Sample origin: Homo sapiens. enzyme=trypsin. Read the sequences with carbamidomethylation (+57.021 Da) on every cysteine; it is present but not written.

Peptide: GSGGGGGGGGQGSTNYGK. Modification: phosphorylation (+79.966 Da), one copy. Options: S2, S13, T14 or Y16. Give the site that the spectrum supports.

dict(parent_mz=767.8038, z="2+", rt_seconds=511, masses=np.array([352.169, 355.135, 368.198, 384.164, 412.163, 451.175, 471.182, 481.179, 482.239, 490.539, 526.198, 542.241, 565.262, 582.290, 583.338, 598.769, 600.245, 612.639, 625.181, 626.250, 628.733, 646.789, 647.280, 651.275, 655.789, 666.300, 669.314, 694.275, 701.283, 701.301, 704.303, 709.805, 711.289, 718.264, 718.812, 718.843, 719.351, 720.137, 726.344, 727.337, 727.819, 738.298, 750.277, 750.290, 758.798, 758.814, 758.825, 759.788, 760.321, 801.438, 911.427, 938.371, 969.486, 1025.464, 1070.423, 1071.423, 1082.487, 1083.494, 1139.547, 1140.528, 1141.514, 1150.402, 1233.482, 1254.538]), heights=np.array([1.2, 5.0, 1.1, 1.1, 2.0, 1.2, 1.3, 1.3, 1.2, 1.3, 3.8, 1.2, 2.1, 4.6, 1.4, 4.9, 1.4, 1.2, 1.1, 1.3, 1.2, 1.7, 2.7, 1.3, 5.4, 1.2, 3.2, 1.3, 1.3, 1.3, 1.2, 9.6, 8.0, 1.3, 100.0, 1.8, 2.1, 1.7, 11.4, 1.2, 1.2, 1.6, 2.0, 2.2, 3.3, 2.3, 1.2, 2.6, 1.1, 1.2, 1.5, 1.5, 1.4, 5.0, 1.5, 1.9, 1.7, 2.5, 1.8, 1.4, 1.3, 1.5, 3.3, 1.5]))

Assigned site S2: GS[Phospho]GGGGGGGGQGSTNYGK. y16++ at 655.789, y7 at 726.344 and y11 at 1025.464: consistent with S2, not with S13. With the modification on S2 there is a fit to y16++ at 655.789, y7 at 726.344 and y11 at 1025.464; with it on T14 there is not. Compatible with y16++ at 655.789, y7 at 726.344 and y11 at 1025.464: S2. Not compatible: Y16.

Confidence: confident, 99%
Fragment ions: b6-H3PO4 at 355.135, b7-H3PO4 at 412.163, b9-H3PO4 at 526.198, y5-NH3 at 565.262, y5 at 582.290, y14++ at 598.769, y16-H2O++ at 646.789, y16-NH3++ at 647.280, y16++ at 655.789, y6 at 669.314, b11-H3PO4 at 711.289, precursor-H3PO4++ at 718.812, y7 at 726.344, precursor-H2O++ at 758.798, y9 at 911.427, y11 at 1025.464, b15-H3PO4 at 1070.423, b15-H3PO4 13C at 1071.423, y12 at 1082.487, b15-H2O at 1150.402, b16-H3PO4 at 1233.482